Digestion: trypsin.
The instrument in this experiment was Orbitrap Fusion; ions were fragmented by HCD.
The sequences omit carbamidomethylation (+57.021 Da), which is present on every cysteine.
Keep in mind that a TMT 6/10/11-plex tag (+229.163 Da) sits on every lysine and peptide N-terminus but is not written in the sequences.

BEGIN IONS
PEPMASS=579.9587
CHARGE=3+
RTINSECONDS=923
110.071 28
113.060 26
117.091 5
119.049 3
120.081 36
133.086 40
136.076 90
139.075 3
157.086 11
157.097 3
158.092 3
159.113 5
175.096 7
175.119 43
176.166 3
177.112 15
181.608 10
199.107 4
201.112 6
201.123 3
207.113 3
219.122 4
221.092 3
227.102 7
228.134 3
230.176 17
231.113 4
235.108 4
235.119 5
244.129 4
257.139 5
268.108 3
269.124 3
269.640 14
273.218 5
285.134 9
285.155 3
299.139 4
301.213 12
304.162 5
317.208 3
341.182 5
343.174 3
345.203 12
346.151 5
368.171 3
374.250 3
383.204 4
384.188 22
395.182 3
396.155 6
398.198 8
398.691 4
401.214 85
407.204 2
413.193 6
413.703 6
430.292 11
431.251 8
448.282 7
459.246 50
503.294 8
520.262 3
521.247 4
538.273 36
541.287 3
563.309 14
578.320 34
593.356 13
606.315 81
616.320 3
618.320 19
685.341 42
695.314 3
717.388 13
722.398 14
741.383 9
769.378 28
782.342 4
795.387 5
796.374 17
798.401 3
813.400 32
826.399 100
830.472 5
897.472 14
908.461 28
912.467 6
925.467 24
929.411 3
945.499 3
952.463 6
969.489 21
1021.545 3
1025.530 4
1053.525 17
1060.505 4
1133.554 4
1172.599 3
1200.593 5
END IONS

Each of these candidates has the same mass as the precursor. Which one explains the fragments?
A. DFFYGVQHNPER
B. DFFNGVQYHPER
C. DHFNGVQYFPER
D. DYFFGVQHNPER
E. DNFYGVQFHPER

DNFYGVQFHPER, labeled E.

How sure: confident
Assigned peaks: 175.119 y1+; 304.162 y2+; 401.214 y3+; 201.112 y3++; 538.273 y4+; 269.640 y4++; 685.341 y5+; 343.174 y5++; 813.400 y6+; 407.204 y6++; 912.467 y7+; 969.489 y8+; 606.315 b3+; 769.378 b4+; 826.399 b5+; 925.467 b6+; 1053.525 b7+; 1200.593 b8+; 158.092 y1-NH3+; 383.204 y3-H2O+; 384.188 y3-NH3+; 520.262 y4-H2O+; 521.247 y4-NH3+; 795.387 y6-H2O+; 796.374 y6-NH3+; 398.198 y6-H2O++; 398.691 y6-NH3++; 952.463 y8-NH3+; 578.320 a3+; 798.401 a5+; 897.472 a6+; 1025.530 a7+; 1172.599 a8+; 157.097 internal GV; 199.107 internal PE-CO; 221.092 internal YG; 227.102 internal PE; 228.134 internal VQ; 235.119 internal HP; 257.139 internal FH-CO; 285.134 internal FH; 285.155 internal GVQ; 413.193 internal QFH; 110.071 immonium H; 120.081 immonium F; 136.076 immonium Y